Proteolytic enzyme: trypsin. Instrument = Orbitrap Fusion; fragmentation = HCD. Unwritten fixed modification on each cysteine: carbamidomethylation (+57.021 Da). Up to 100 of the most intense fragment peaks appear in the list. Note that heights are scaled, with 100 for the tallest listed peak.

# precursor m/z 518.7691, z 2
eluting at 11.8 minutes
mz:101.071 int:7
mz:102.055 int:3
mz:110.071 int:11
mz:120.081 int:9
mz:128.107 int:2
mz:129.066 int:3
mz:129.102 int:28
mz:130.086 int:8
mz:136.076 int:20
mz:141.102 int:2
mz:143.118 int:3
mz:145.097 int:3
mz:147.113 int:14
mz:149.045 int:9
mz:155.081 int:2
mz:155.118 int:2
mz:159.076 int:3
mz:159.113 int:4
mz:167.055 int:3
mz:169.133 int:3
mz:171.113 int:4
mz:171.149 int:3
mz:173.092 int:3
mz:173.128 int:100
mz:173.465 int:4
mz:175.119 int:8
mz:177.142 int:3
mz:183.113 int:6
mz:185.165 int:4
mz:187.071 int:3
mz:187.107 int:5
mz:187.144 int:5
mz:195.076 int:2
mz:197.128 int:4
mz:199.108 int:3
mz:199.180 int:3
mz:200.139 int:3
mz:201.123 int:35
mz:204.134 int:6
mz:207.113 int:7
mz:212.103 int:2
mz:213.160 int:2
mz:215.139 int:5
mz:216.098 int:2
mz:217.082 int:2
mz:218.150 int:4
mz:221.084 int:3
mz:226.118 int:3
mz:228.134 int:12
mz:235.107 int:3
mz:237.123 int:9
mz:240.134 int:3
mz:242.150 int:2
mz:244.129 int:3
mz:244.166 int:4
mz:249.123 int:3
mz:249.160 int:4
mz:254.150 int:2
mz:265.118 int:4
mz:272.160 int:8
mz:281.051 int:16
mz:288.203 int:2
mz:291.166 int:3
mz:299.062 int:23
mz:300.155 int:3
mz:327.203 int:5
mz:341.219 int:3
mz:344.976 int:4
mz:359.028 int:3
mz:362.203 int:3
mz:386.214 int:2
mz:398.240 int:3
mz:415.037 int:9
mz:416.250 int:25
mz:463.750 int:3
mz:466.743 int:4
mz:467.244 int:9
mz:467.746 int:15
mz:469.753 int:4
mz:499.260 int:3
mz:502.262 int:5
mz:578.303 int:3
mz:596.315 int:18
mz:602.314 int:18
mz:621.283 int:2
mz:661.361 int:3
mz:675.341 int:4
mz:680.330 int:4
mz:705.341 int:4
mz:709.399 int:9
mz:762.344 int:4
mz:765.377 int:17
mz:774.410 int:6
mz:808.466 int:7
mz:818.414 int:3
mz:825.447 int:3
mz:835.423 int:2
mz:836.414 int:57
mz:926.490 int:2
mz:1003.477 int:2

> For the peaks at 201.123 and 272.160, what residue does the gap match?
Here the gap is 71.037, a match for alanine (A) with its residue mass of 71.037.

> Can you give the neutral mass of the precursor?
Mass (neutral) 1035.524 Da, computed as (m/z − 1.00728) × 2.

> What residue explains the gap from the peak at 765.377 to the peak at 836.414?
Gap 71.037: alanine (A), residue mass 71.037.

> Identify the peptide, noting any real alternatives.
1. TVAYGEPTAK - very strong

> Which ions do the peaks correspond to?
147.113 y1
218.150 y2
416.250 y4
602.314 y6
765.377 y7
836.414 y8
201.123 b2
272.160 b3
621.283 b6
129.102 y1-H2O
130.086 y1-NH3
200.139 y2-H2O
398.240 y4-H2O
183.113 b2-H2O
254.150 b3-H2O
173.128 a2
244.166 a3
143.118 VA-CO internal
145.097 TA-CO internal
155.081 TA-H2O internal
159.076 GE-CO internal
171.113 VA internal
173.092 TA internal
187.071 GE internal
199.108 PT internal
207.113 AY-CO internal
235.107 AY internal
102.055 imm E
136.076 imm Y
Apparently also in the isolation window: GAVVLPHGTGK, 2+, precursor 518.30. Ions: b2 129.066, y2 204.134, b3 228.134, b4 327.203, y4 362.203, y5 499.260, y6 596.315, y7 709.399, y8 808.466